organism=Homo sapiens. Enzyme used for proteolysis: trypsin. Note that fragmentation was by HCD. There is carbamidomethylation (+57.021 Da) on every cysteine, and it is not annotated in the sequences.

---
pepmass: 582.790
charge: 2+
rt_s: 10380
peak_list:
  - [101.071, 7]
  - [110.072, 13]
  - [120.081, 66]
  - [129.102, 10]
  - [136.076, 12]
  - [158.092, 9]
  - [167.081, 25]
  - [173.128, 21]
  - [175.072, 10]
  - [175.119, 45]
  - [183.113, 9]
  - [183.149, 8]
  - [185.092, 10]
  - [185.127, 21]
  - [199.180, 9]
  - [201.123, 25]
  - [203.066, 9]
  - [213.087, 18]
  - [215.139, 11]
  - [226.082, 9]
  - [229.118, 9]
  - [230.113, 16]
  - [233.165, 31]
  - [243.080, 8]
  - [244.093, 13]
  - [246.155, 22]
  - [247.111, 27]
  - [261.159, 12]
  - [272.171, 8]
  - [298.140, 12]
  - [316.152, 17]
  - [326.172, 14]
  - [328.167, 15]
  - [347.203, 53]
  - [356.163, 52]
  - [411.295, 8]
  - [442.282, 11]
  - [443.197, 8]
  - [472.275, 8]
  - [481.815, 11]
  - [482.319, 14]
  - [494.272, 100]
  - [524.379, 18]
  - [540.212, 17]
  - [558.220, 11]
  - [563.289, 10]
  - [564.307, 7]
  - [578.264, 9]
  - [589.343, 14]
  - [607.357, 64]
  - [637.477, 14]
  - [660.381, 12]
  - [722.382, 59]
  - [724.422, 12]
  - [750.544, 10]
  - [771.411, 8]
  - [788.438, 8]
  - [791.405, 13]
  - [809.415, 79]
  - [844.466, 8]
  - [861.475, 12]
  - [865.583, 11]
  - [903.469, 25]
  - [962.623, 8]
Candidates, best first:
1. (pyro)-QMLSDLFTAR [almost certain, 99%]
PTMs: cyclisation to pyroglutamate on the N-terminus; Formula: C51H81N13O16S; Monoisotopic mass: 1163.5645 Da; Protein: Protein DOP1B (DOP1B, Q9Y3R5); Protein positions: 694-703; Neutral mass: 1163.565 Da; Residues the ladder does not order: Q1-M2
Matched peaks: imm Q at 101.071; imm F at 120.081; y1-17 at 158.092; internal LS-28 at 173.128; internal SD-28 at 175.072; y1 at 175.119; internal LS-18 at 183.113; internal LS at 201.123; internal SD at 203.066; internal DL at 229.118; internal LF-28 at 233.165; b2 at 243.080; y2 at 246.155; internal LF at 261.159; internal LSD-18 at 298.140; internal LSD at 316.152; a3 at 328.167; y3 at 347.203; b3 at 356.163; b4 at 443.197; y4 at 494.272; b5-18 at 540.212; b5 at 558.220; y5-18 at 589.343; y5 at 607.357; y6 at 722.382; y7-18 at 791.405; y7 at 809.415